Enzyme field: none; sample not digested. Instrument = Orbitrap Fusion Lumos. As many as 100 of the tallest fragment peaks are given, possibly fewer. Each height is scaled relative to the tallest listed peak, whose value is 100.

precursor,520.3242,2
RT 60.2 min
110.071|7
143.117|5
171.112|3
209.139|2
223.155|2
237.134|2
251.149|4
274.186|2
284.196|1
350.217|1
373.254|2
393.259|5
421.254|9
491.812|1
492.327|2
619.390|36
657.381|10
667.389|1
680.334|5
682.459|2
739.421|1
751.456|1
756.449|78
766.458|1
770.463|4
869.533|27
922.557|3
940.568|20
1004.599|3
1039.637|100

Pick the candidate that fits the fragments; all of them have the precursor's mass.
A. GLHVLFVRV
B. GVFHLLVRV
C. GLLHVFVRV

GLLHVFVRV, labeled C. Match counts for b and y ions: 8 for A, 6 for B and 12 for C.

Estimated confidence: near certain
Peak assignments: p 1039.637, y6 756.449, y5 619.390, y7 869.533, b4 421.254, imm. H 110.071, a2 143.117, a4 393.259, internal-LH 251.149, b8 922.557, b2 171.112, internal-HV 237.134, internal-HV-CO 209.139, y3 373.254, y2 274.186, internal-LH-CO 223.155, b6 667.389, b7 766.458, y8++ 491.812, internal-LHV 350.217, y6-NH3 739.421, b3 284.196